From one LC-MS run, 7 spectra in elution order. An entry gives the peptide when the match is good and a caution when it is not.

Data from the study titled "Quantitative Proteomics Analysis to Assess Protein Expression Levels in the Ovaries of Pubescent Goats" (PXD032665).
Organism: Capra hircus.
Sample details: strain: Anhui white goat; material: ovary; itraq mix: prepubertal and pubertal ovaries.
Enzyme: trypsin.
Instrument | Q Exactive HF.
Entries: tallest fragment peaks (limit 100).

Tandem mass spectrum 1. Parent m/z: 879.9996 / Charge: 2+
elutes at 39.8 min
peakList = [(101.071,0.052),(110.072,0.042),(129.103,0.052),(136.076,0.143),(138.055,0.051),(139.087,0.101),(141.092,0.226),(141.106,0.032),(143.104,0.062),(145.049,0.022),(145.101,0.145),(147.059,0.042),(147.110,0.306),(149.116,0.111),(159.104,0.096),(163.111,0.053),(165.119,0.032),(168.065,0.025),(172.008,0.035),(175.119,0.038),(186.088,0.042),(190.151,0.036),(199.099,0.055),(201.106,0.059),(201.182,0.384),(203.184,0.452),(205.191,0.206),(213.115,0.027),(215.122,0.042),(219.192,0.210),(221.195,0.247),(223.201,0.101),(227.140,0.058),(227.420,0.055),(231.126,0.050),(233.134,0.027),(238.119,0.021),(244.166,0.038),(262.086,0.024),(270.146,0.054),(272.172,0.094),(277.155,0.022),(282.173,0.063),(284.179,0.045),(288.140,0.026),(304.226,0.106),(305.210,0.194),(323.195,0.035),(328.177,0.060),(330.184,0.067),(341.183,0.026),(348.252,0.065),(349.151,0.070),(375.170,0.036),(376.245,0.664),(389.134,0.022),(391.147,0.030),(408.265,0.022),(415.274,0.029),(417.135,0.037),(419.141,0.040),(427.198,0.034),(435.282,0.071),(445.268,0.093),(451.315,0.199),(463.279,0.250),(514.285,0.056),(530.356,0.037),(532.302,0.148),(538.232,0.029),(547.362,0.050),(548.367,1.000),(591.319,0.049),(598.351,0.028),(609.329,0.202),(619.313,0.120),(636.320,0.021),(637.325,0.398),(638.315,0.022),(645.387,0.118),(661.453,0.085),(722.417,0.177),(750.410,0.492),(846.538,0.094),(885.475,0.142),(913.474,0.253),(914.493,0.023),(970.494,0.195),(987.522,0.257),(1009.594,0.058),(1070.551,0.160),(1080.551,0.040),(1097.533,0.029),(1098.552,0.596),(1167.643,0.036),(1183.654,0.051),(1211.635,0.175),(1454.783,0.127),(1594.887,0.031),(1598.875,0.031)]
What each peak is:
101.071	Imm-Q
136.076	Imm-Y
186.088	int. GQ
262.086	int. SC[Propionamide]
277.155	int. LY
305.210	cleaved tag
348.252	a1
349.151	int. YGQ
375.170	int. SC[Propionamide]L
376.245	b1
435.282	a2
445.268	b2-H2O
451.315	y1
463.279	b2
530.356	y2-H2O
538.232	int. SC[Propionamide]LY
548.367	y2
609.329	a3
619.313	b3-H2O
637.325	b3
661.453	y3
722.417	a4
750.410	b4
846.538	y5
885.475	a5
913.474	b5
970.494	b6
1009.594	y6
1070.551	a7
1080.551	b7-H2O
1098.552	b7
1211.635	b8
Assignment: [iTRAQ8plex]-ASC[Propionamide]LYGQLPK[iTRAQ8plex]
Est. probability: 90%
Precursor mass error: -6.4 ppm
Explained intensity: 53%
Bonds covered: 9 of 9
Order taken from the database: none

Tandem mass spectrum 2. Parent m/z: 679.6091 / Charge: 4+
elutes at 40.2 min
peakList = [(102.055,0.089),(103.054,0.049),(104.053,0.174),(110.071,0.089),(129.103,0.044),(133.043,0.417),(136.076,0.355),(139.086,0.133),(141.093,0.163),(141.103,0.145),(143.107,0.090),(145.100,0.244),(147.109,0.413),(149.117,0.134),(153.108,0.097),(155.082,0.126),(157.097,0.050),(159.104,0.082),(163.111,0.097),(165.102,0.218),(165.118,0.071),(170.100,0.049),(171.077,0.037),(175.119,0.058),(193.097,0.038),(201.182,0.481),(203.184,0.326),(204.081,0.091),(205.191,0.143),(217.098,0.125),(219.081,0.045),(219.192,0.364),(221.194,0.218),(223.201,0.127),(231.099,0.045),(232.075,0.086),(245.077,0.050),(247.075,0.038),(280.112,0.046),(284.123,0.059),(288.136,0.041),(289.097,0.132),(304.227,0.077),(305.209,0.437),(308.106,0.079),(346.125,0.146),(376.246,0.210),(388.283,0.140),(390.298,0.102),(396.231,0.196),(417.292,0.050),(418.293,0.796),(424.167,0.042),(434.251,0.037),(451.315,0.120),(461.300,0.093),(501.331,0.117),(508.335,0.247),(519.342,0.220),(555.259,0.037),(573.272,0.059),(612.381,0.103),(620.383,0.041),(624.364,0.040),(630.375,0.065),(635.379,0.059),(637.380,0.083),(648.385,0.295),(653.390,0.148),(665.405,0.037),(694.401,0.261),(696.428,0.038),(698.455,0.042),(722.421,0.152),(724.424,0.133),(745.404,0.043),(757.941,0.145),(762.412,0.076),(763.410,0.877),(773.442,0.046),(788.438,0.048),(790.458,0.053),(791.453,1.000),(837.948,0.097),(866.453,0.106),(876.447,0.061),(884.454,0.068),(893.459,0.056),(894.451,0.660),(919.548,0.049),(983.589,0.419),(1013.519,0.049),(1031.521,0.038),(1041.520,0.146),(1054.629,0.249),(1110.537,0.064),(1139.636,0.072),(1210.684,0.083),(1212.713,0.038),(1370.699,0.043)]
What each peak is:
102.055	Imm-E
104.053	Imm-M
133.043	Imm-C(cam)
136.076	Imm-Y
155.082	int. PG
204.081	int. C[Carbamidomethyl]A-CO
219.081	int. N[Deamidated]M-CO
231.099	int. TE
232.075	int. C[Carbamidomethyl]A
245.077	int. EN[Deamidated]
247.075	int. N[Deamidated]M
280.112	int. FC[Carbamidomethyl]-CO
284.123	int. PGE
289.097	int. C[Carbamidomethyl]AG
305.209	cleaved tag
308.106	int. FC[Carbamidomethyl]
346.125	int. TEN[Deamidated]
390.298	a1
396.231	y5++
418.293	b1
451.315	y1
501.331	b2-H2O
508.335	y2
519.342	b2
612.381	y6++
620.383	a3
630.375	b3-H2O
637.380	y3
648.385	b3
653.390	int. GYK[iTRAQ8plex]
694.401	y4
722.421	y8++
724.424	int. AGYK[iTRAQ8plex]
745.404	b4-H2O
757.941	y9++
763.410	b4
773.442	y5-H2O
791.453	y5
837.948	y10++
866.453	a5
876.447	b5-H2O
894.451	b5
1013.519	a6
1041.520	b6
Assignment: [iTRAQ8plex]-ITEN[Deamidated]MFC[Carbamidomethyl]AGYK[iTRAQ8plex]PGEGK[iTRAQ8plex]
Est. probability: 99%
Precursor mass error: -3.8 ppm
Explained intensity: 58%
Bonds covered: 14 of 15
Order taken from the database: G9-Y10

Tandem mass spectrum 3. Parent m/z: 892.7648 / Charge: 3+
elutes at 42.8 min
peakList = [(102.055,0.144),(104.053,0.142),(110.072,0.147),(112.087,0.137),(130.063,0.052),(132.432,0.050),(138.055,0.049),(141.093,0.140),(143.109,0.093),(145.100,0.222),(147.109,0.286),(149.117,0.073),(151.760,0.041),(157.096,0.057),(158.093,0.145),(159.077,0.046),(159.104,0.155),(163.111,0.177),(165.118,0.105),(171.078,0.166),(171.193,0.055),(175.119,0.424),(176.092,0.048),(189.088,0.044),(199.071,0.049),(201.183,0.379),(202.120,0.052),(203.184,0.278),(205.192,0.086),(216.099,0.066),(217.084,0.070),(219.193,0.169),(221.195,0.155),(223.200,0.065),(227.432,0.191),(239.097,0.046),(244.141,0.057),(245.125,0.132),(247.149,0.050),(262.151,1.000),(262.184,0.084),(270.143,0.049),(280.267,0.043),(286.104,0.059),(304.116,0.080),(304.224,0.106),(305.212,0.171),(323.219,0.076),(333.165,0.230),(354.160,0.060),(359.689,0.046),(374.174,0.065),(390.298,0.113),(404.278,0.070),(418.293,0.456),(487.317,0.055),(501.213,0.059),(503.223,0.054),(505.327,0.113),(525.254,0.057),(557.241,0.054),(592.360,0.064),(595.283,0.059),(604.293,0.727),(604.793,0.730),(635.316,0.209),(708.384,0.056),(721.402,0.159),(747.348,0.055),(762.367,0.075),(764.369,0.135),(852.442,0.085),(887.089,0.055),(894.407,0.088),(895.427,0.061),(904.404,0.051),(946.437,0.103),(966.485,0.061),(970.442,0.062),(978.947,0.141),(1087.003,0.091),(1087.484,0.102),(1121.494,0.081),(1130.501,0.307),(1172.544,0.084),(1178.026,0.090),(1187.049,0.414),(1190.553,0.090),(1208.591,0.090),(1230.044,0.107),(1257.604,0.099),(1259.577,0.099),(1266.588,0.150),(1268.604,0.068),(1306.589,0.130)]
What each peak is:
102.055	Imm-E
104.053	Imm-M
112.087	Imm-R-NH3
158.093	y1-NH3
175.119	y1
244.141	y2-H2O
245.125	y2-NH3
262.151	y2
286.104	int. SSE-H2O
304.116	int. SSE
305.212	cleaved tag
374.174	int. ELM
390.298	a1
418.293	b1
487.317	b2-H2O
505.327	b2
525.254	y8++
592.360	b3
595.283	y10-H2O++
604.293	y10++
604.793	y10++ M+1
635.316	y5
721.402	b4
852.442	b5
887.089	precursor-NH3+++
904.404	y16-NH3++
966.485	b6
1190.553	y10-NH3
Assignment: [iTRAQ8plex]-LSSEMNTSTVN[Deamidated]SAREELMESR
Est. probability: 50%
Not ruled out: [iTRAQ8plex]-LSSEMNTSTVNSAREELMESR at M+1 [35%]

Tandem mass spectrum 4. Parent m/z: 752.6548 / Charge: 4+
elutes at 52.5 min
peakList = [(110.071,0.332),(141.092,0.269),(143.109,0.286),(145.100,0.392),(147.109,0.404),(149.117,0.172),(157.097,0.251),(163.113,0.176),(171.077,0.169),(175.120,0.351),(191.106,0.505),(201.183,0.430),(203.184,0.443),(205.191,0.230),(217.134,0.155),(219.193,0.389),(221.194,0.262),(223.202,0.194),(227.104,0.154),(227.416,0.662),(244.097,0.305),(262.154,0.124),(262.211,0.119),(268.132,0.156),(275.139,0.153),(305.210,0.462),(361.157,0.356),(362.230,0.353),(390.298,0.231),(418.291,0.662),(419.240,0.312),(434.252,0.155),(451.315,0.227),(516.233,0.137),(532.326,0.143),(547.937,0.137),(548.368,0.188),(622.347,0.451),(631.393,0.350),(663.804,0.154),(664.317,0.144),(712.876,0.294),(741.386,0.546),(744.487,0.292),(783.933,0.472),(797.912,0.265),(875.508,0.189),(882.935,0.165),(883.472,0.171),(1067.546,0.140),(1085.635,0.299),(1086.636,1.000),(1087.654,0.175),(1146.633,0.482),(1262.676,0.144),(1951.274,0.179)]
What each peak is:
175.120	y1
305.210	cleaved tag
362.230	b1
419.240	y3
532.326	y4
622.347	y11++
631.393	y5
712.876	b12++
741.386	b13++
875.508	y7
1146.633	y10
Assignment: [iTRAQ8plex]-GPP[Oxidation]GRP[Oxidation]GLP[Oxidation]GADGLP[Oxidation]GPP[Oxidation]GTMLVLPFR
Est. probability: 30%
Not ruled out: another sequence or form [70%]

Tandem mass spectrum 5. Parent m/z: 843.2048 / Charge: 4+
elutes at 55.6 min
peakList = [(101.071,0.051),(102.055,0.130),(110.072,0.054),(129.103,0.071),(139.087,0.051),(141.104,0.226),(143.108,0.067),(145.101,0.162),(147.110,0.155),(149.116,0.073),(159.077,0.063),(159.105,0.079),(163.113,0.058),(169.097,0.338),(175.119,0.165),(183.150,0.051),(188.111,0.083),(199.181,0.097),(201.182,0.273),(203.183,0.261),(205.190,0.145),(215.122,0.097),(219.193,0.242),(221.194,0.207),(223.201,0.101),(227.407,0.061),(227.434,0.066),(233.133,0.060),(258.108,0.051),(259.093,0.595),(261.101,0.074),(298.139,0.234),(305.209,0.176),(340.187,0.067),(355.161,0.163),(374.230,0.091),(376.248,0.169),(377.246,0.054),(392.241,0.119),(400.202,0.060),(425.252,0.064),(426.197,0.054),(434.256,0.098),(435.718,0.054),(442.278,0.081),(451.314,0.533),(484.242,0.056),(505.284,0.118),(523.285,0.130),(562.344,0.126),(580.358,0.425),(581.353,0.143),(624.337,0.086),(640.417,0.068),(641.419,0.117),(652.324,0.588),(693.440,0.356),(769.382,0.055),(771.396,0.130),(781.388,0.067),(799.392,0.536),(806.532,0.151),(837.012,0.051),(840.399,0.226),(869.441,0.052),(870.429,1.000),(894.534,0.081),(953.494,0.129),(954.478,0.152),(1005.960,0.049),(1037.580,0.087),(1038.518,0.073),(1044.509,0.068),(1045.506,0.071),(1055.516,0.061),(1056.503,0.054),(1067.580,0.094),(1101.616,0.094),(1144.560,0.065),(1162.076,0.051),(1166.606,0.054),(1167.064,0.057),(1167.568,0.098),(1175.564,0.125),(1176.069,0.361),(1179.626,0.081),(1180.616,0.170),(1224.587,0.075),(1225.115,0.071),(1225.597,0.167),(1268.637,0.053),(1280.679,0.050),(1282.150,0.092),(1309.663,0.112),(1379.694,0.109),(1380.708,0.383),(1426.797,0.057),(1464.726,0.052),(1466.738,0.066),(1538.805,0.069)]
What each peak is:
101.071	Imm-Q
102.055	Imm-E
258.108	int. AEG
298.139	int. PAE
305.209	cleaved tag
340.187	int. PLE
355.161	int. PAEG
392.241	b1
426.197	int. PAEGA
451.314	y1
505.284	b2-H2O
523.285	b2
562.344	y2-H2O
580.358	y2
624.337	a3
652.324	b3
693.440	y3
771.396	a4
781.388	b4-H2O
799.392	b4
806.532	y4
870.429	b5
1005.960	b17++
1038.518	b7
1045.506	b18-H2O++
1167.064	b20-NH3++
1167.568	b8
1175.564	b20++
1176.069	b20++ M+1
1224.587	b9
1225.115	b21++
1225.597	b9 M+1
Assignment: [iTRAQ8plex]-SMEFAPAEGAGTQDASRPLEVLLLEK[iTRAQ8plex] at M+2
Est. probability: 70%
Not ruled out: [iTRAQ8plex]-SMEFAPAEGAGTQ[Deamidated]DASRPLEVLLLEK[iTRAQ8plex] at M+1 [30%]

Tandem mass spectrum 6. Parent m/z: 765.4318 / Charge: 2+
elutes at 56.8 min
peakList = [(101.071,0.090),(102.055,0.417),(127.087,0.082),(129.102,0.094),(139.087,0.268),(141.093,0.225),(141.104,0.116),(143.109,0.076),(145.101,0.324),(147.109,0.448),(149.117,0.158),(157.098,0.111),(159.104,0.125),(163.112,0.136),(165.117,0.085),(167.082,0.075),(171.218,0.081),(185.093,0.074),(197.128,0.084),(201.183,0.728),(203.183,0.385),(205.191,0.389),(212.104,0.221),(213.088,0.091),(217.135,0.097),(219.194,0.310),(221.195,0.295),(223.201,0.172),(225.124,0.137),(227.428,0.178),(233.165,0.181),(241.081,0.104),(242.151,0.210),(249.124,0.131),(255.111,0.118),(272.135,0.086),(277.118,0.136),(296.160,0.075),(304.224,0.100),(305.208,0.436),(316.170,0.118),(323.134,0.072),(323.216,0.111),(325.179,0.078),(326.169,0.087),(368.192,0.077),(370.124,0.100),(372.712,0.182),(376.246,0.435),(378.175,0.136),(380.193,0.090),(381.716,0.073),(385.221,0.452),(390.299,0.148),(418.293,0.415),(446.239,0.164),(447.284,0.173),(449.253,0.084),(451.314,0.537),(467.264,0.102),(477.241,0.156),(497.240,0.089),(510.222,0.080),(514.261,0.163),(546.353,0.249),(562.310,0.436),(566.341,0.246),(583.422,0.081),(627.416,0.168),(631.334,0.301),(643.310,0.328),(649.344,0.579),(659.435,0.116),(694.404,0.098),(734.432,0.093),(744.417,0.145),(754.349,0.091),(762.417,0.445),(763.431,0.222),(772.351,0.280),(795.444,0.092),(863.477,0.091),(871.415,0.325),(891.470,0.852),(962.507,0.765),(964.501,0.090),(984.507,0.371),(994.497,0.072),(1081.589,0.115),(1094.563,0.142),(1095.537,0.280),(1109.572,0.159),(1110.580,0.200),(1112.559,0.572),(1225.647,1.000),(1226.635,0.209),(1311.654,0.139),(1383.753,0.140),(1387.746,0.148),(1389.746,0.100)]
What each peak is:
101.071	Imm-Q
102.055	Imm-E
255.111	y2-NH3
272.135	y2
368.192	y3-NH3
385.221	y3
390.299	a1
418.293	b1
497.240	y4-NH3
514.261	y4
546.353	b2
643.310	y5
659.435	b3
754.349	y6-H2O
772.351	y6
871.415	y7
984.507	y8
1094.563	y9-H2O
1095.537	y9-NH3
1112.559	y9
Assignment: [iTRAQ8plex]-IQLVEEELD[Dehydrated]R
Est. probability: 85%
Not ruled out: another sequence or form [15%]
Precursor mass error: +5.7 ppm
Explained intensity: 22%
Bonds covered: 8 of 9
Order taken from the database: D9-R10

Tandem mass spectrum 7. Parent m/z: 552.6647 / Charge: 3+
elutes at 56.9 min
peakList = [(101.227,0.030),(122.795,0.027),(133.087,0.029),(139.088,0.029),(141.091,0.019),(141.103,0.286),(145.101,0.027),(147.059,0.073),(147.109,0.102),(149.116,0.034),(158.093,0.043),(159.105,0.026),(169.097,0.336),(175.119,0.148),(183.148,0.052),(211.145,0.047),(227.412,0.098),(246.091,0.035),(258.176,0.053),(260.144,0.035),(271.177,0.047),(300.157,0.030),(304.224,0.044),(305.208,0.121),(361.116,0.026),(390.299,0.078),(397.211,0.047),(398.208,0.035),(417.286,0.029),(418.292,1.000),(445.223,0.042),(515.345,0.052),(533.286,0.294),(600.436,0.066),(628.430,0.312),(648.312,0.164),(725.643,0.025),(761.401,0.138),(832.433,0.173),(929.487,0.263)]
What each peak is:
141.103	int. PA-CO
158.093	y1-NH3
169.097	int. PA
175.119	y1
183.148	int. PL-CO
211.145	int. PL
246.091	int. AC[Propionamide]
271.177	y2-NH3
300.157	int. ALD
361.116	int. DAC[Propionamide]
390.299	a1
418.292	b1
445.223	y3-NH3
515.345	b2
533.286	y4
600.436	a3
628.430	b3
648.312	y5
761.401	y6
832.433	y7
929.487	y8
Assignment: [iTRAQ8plex]-LPLVPALDAC[Propionamide]LR
Est. probability: 75%
Not ruled out: another sequence or form [25%]